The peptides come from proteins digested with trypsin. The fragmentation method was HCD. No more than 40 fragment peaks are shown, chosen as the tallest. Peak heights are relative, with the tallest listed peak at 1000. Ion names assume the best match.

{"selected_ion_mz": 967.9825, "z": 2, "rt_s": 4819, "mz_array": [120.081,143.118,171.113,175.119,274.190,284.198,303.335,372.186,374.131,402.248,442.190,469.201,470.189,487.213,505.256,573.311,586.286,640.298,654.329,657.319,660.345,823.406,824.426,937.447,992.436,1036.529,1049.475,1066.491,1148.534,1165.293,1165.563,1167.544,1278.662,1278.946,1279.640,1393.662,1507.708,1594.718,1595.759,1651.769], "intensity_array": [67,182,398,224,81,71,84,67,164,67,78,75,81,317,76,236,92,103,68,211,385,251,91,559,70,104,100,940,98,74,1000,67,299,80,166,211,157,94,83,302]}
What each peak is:
mz,ion
175.119,y1
274.190,y2
402.248,y3
573.311,y5
660.345,y6
823.406,y7
937.447,y8
1066.491,y9
1165.563,y10
1278.662,y11
1393.662,y12
1507.708,y13
1651.769,y15
171.113,b2
284.198,b3
657.319,b7
1049.475,y9-NH3
1148.534,y10-NH3
640.298,b7-NH3
143.118,a2
372.186,int(IGSN)
374.131,int(GSND)
Sequence: AVIGSNDIVENYSGNQVR, 0.99
Mods: none
Chemical formula: C81H131N25O30
Precursor error: +0.6 ppm
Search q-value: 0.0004
Peptide ends: one end was not made by the enzyme
Residues the ladder does not order: A1-V2, G4-S5, G14-N15